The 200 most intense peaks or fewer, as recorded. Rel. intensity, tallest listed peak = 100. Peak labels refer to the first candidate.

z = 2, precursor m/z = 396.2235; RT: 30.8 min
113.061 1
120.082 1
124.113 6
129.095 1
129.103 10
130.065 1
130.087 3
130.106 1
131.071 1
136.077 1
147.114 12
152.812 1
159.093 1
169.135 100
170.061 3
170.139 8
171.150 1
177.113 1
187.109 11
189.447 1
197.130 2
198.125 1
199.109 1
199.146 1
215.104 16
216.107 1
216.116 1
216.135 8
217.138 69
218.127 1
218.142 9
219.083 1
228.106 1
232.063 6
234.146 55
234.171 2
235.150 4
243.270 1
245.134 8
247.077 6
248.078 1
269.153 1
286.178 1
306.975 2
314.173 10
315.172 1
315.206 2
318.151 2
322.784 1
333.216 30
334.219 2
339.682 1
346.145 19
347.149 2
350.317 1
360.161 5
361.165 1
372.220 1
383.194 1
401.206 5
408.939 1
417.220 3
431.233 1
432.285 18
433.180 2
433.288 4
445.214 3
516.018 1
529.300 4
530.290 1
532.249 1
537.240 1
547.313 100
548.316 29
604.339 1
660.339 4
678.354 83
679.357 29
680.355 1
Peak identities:
m/z 147.114: y1 +K
m/z 234.146: y2 +S
m/z 333.216: y3 +V
m/z 432.285: y4 +V
m/z 547.313: y5 +D
m/z 678.354: y6 +M
m/z 339.682: y6++
m/z 245.134: b2 +LM
m/z 360.161: b3 +D
m/z 129.103: y1-H2O
m/z 130.087: y1-NH3
m/z 216.135: y2-H2O
m/z 315.206: y3-H2O
m/z 529.300: y5-H2O
m/z 530.290: y5-NH3
m/z 660.339: y6-H2O
m/z 217.138: a2
m/z 171.150: internal VV-CO
m/z 187.109: internal VS
m/z 199.146: internal VV
m/z 215.104: internal DV
m/z 219.083: internal MD-CO
m/z 247.077: internal MD
m/z 286.178: internal VVS
m/z 314.173: internal DVV
m/z 346.145: internal MDV
m/z 401.206: internal DVVS
m/z 445.214: internal MDVV
m/z 130.106: y1-H2O 13C
m/z 216.107: internal DV 13C
m/z 218.142: a2 13C
m/z 235.150: y2 13C
m/z 248.078: internal MD 13C
m/z 334.219: y3 13C
m/z 347.149: internal MDV 13C
m/z 361.165: b3 13C
m/z 433.288: y4 13C
m/z 548.316: y5 13C
m/z 679.357: y6 13C
m/z 680.355: y6 13C2
Rank 1: LMDVVSK
Confidence in the match: 0.99
Modified residues: none
Elemental formula: C34H62N8O11S
Theoretical neutral mass: 790.4259 Da
Error: +8.3 ppm
Bond coverage: 6 of 6
From protein: Chondroitin sulfate glucuronyltransferase (CHPF2, Q9P2E5)
Position in protein: 576-582
Organism: Homo sapiens
Observed mass: 790.432 Da

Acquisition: Derived from Homo sapiens. Enzymatic digestion was performed using trypsin. The method of fragmentation was HCD.